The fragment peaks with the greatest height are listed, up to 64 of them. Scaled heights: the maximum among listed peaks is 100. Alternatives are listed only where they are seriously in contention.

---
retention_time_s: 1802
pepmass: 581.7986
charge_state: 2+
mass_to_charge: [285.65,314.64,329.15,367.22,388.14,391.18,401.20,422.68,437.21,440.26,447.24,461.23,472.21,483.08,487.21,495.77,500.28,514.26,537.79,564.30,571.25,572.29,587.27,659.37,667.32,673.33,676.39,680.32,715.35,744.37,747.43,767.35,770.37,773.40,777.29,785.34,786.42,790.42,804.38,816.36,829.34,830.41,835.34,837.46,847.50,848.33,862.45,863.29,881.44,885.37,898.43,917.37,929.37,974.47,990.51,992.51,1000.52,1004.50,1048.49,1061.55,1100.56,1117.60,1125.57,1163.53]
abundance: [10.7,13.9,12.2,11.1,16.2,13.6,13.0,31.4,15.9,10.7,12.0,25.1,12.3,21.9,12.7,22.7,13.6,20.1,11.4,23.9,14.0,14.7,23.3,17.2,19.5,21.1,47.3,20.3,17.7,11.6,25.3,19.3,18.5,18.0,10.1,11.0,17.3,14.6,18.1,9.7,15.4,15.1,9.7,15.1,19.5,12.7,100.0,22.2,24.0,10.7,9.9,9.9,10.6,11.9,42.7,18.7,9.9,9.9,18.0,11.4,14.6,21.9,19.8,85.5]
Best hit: TAQDALTSVKE (high, 99%)
Mods: none | Chemical formula: C48H83N13O20 | Theoretical neutral mass: 1161.5877 Da | Precursor error: -4.4 ppm | Explained intensity: 24% | Termini: one end was not made by the enzyme | Order not fixed by the main ion series: L6-E11
Explained peaks:
* 862.45 = y8
* 676.39 = y6
* 990.51 = y9
* 747.43 = y7
* 495.77 = y9 2+
* 770.37 = b8-H2O
* 659.37 = y6-NH3
* 487.21 = b5
* 1061.55 = y10

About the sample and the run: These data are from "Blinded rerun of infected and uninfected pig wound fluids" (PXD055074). The origin of the sample is Sus scrofa domesticus. For digestion, trypsin was used. Acquisition instrument: timsTOF HT.